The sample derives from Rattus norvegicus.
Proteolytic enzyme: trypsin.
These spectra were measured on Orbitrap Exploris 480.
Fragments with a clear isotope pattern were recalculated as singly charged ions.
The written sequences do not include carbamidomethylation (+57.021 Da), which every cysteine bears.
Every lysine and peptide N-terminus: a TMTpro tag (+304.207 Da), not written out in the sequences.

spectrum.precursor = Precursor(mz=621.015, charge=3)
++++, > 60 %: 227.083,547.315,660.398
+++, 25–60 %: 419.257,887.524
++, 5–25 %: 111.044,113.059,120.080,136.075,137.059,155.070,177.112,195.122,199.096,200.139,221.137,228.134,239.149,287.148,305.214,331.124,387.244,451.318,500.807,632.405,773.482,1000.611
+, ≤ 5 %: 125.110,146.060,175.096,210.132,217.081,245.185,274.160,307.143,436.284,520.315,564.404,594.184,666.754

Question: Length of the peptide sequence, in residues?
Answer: Number of residues: 14.

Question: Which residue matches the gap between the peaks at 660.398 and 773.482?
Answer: The interval measures 113.084 and matches leucine or isoleucine (L/I), residue mass 113.084.

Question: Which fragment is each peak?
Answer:
y(2) 245.19
b(1) 419.26
b(2) 547.32
b(3) 660.40
b(4) 773.48
b(5) 887.52
b(6) 1000.61
a(3) 632.41
int. LN-CO 200.14
int. TD 217.08
int. LN 228.13
int. TDN 331.12
whole tag 305.21

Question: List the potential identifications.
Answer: NQILNLTTDNANIL
Assignment confidence: 0.99

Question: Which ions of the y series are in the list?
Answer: y2.